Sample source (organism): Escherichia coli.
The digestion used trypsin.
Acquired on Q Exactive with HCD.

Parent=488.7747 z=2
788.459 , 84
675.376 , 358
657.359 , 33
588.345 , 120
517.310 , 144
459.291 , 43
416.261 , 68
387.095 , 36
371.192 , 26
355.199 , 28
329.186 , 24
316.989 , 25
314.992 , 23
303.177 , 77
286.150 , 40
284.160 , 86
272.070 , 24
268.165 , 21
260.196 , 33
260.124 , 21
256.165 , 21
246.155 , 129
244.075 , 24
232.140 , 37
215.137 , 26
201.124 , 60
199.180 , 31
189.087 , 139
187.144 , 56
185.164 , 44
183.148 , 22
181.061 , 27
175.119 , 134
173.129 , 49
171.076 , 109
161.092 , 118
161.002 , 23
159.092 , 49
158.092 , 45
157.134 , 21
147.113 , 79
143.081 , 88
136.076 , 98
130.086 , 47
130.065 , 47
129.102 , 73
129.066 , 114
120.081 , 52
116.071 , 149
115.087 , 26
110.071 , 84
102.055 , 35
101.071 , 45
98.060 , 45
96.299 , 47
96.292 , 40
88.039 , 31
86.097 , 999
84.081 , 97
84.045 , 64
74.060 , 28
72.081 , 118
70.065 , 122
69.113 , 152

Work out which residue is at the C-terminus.
That is arginine (R).

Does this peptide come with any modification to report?
None to report.

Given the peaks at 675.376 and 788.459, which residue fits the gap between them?
The spacing comes out at 113.083. That corresponds to leucine or isoleucine (L/I), residue mass 113.084.

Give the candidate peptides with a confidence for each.
STLSATLAGR [secure, 99%]

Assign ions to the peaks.
175.119 [y1 +R], 232.140 [y2 +G], 303.177 [y3 +A], 416.261 [y4 +L], 517.310 [y5 +T], 588.345 [y6 +A], 675.376 [y7 +S], 788.459 [y8 +L], 189.087 [b2 +ST], 158.092 [y1-NH3], 286.150 [y3-NH3], 329.186 [y7-H2O^2+], 171.076 [b2-H2O], 284.160 [b3-H2O], 371.192 [b4-H2O], 161.092 [a2], 101.071 [int. AG-CO], 129.066 [int. AG], 173.129 [int. LS-CO], 187.144 [int. TL-CO], 201.124 [int. LS], 215.137 [int. TL], 260.124 [int. SAT], 74.060 [imm T], 86.097 [imm L/I]